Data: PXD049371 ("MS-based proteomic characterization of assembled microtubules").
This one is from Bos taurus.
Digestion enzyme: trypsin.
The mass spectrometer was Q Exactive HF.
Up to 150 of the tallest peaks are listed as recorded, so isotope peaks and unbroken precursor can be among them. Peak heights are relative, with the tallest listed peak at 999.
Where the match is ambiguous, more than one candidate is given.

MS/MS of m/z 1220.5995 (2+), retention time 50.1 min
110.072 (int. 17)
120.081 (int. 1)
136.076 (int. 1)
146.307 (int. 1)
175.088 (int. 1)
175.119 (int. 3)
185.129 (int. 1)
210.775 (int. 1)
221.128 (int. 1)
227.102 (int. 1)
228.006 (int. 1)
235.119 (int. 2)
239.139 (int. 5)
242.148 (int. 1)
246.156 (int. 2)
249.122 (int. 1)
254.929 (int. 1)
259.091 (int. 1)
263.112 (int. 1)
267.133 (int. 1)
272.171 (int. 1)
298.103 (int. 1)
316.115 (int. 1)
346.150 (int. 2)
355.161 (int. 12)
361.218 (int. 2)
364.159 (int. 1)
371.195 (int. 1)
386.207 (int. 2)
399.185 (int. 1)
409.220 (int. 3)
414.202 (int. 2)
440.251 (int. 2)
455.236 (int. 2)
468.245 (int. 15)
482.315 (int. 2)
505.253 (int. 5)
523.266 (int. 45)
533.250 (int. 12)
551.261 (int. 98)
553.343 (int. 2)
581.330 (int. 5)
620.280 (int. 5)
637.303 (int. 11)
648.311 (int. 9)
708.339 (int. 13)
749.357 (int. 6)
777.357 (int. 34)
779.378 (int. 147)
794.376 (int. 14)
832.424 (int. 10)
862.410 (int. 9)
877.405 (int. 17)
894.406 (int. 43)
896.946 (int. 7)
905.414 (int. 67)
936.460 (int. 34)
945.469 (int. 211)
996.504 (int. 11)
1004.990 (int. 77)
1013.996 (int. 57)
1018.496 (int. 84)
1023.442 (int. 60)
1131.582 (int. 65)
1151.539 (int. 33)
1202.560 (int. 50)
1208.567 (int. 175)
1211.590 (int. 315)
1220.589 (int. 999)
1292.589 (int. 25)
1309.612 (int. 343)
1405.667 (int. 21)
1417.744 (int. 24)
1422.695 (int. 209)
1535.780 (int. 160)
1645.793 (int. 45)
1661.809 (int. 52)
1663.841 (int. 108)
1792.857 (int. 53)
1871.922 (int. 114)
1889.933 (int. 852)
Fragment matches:
175.119,y1 +R
246.156,y2 +A
409.220,y3 +Y
523.266,y4 +N
637.303,y5 +N
708.339,y6 +A
779.378,y7 +A
894.406,y8 +D
1023.442,y9 +E
1151.539,y10 +K
1208.567,y11 +G
1309.612,y12 +T
1422.695,y13 +I
1535.780,y14 +L
1663.841,y15 +Q
832.424,y15++
1792.857,y16 +E
896.946,y16++
1889.933,y17 +P
945.469,y17++
1013.996,y18++ +H
551.261,b4
648.311,b5 +P
777.357,b6 +E
905.414,b7 +Q
1018.496,b8 +L
1131.582,b9 +I
1417.744,b12 +TGK
1661.809,b14 +ED
505.253,y4-H2O
620.280,y5-NH3
1292.589,y12-NH3
1405.667,y13-NH3
1645.793,y15-H2O
1871.922,y17-H2O
936.460,y17-H2O++
1004.990,y18-H2O++
533.250,b4-H2O
1211.590,prec-H2O++
227.102,internal PE
235.119,internal HP
242.148,internal QL
298.103,internal EDA-H2O
316.115,internal EDA
346.150,internal HPE-H2O
355.161,internal PEQ
364.159,internal HPE
468.245,internal PEQL
581.330,internal PEQLI
110.072,immonium H
120.081,immonium F
136.076,immonium Y
Best hit: H(ox)LFHPEQLITGKEDAANNYAR 0.65; else HLFH(ox)PEQLITGKEDAANNYAR 0.05